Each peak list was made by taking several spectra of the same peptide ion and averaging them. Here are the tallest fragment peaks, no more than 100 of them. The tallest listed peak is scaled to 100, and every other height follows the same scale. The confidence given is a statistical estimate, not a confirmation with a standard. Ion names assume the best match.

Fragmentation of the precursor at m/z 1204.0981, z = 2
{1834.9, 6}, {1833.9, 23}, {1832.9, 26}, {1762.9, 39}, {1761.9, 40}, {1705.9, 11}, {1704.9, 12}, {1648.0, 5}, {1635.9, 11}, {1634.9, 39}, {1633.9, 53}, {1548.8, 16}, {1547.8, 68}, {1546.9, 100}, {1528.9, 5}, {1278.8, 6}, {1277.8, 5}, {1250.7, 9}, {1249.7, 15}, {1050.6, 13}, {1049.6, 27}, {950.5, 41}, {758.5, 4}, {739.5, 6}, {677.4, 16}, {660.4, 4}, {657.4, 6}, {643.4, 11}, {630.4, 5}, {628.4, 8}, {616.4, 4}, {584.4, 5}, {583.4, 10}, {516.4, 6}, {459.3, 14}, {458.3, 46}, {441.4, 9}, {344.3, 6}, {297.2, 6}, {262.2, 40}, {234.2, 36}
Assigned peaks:
y6	677.4
y8	950.5
y9	1049.6
y11	1249.7
y14	1546.9
y15	1633.9
y16	1704.9
y17	1761.9
y18	1832.9
b2	262.2
y6-NH3	660.4
y11-H2O++	616.4
y14-H2O	1528.9
b4-H2O	458.3
b6-H2O	628.4
a2	234.2
y9 isotope	1050.6
y11 isotope	1250.7
y14 isotope	1547.8
y15 isotope	1634.9
y16 isotope	1705.9
y17 isotope	1762.9
y18 isotope	1833.9
Putative IDs: {"NFITVAGASPEATVVSWDNTATR": "99%"}
Chemical formula: C105H163N29O36; Calculated mass: 2406.1816 Da; Intensity explained: 83%; Bonds covered: 10 of 22; Order not fixed by the main ion series: N1-F2, I3-V5, P10-A12, T13-V14, S16-W17, D18-R23

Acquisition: Sample: Zea mays. The fragmentation method was HCD. Fragments were measured at unit resolution, so match them within 0.5 m/z.